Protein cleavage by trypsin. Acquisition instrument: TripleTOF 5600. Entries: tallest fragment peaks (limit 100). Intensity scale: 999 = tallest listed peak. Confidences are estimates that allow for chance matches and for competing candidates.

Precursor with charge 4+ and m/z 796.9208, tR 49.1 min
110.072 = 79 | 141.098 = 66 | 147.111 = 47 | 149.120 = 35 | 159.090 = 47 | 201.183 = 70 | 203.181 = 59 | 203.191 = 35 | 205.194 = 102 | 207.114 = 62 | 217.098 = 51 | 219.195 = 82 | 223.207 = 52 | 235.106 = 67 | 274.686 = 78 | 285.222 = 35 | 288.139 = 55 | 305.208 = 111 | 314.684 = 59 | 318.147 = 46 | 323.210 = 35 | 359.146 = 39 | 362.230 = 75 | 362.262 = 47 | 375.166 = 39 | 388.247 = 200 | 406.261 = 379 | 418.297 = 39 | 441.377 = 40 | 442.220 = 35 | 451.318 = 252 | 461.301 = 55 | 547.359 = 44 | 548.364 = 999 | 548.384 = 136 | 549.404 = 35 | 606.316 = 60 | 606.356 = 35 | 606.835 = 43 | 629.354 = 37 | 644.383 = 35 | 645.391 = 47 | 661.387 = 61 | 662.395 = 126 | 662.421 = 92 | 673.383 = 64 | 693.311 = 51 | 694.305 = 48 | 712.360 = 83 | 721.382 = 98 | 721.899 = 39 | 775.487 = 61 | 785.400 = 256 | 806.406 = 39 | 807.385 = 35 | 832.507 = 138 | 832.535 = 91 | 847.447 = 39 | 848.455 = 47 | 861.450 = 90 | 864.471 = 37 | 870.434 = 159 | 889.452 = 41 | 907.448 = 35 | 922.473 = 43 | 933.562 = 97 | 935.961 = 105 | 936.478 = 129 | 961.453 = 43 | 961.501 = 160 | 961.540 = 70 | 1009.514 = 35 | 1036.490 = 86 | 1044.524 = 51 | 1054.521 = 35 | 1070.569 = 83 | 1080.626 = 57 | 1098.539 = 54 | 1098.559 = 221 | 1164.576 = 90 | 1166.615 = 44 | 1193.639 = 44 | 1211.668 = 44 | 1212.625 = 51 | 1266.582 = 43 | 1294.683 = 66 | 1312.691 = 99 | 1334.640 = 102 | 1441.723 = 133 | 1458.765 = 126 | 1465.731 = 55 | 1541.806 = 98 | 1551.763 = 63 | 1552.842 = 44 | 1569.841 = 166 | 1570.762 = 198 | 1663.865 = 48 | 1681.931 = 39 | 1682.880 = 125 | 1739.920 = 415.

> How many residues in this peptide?
23 residues long.

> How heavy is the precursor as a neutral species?
It comes to 3183.654 Da, via (m/z − 1.00728) × 4.

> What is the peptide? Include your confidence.
[iTRAQ8plex]-TPGTWNHITEQIGMFSFTGLNPK[iTRAQ8plex] 99%

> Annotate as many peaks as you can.
Imm-H = 110.072 | Imm-W = 159.090 | internal-FS-28 = 207.114 | internal-FS-18 = 217.098 | internal-FS = 235.106 | y2^2+ = 274.686 | y4^2+ = 388.247 | b1 = 406.261 | y1 = 451.318 | y2 = 548.364 | b8^2+ = 606.316 | y3-17 = 645.391 | b4 = 661.387 | y3 = 662.421 | internal-PGTWNH = 693.311 | b10-18^2+ = 712.360 | b10^2+ = 721.382 | y4 = 775.487 | b11^2+ = 785.400 | y5 = 832.507 | b5 = 847.447 | b13-18^2+ = 861.450 | y6 = 933.562 | b14^2+ = 935.961 | b6 = 961.501 | b15^2+ = 1009.514 | b16-17^2+ = 1044.524 | a7 = 1070.569 | y7 = 1080.626 | b7 = 1098.559 | b8-18 = 1193.639 | b8 = 1211.668 | b9-18 = 1294.683 | b9 = 1312.691 | b10 = 1441.723 | b11-18 = 1551.763 | b12 = 1682.880 | b13 = 1739.920

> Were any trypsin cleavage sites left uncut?
Zero missed sites.